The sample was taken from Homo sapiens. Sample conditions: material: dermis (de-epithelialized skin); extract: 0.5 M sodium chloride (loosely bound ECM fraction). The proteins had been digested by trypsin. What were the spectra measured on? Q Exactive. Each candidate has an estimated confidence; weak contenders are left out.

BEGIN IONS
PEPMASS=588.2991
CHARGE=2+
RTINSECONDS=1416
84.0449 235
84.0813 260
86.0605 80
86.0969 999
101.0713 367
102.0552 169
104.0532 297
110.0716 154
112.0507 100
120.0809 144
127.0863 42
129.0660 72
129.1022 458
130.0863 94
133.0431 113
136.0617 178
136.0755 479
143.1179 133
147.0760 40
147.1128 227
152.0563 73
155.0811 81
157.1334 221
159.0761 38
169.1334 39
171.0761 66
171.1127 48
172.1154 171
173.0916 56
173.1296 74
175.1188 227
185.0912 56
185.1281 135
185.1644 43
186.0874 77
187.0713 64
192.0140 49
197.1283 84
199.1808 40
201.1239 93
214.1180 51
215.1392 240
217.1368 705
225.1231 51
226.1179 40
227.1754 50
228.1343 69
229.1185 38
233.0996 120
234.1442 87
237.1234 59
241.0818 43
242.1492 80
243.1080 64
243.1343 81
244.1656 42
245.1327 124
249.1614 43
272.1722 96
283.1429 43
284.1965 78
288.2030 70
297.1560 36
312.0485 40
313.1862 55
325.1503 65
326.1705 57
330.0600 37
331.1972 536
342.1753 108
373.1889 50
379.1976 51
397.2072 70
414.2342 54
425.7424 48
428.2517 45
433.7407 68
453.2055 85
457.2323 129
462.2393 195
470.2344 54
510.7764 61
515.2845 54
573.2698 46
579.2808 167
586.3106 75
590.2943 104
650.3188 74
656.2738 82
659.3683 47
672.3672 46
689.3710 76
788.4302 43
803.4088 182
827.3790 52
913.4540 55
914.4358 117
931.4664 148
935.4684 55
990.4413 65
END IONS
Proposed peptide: MLQNVQMPSK 99%
Mods: none | Theoretical neutral mass: 1174.5839 Da | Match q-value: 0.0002 | From protein: Dipeptidyl peptidase 4 (DPP4, P27487) | Protein positions: 503-512 | Species: Homo sapiens | Stretches of unproven order: M1-L2
Fragment ions: {"84.0449": "immonium Q-NH3", "84.0813": "immonium K-NH3", "86.0969": "immonium L/I", "101.0713": "immonium Q", "104.0532": "immonium M", "129.1022": "y1-H2O", "130.0863": "y1-NH3", "147.1128": "y1", "217.1368": "a2", "234.1442": "y2", "245.1327": "b2", "313.1862": "y3-H2O", "331.1972": "y3", "342.1753": "internal-QNV", "373.1889": "b3", "457.2323": "y8-H2O^2+", "462.2393": "y4", "470.2344": "internal-QNVQ", "573.2698": "y5-NH3", "586.3106": "b5", "590.2943": "y5", "689.3710": "y6", "803.4088": "y7", "827.3790": "b7-H2O", "913.4540": "y8-H2O", "914.4358": "y8-NH3", "931.4664": "y8"}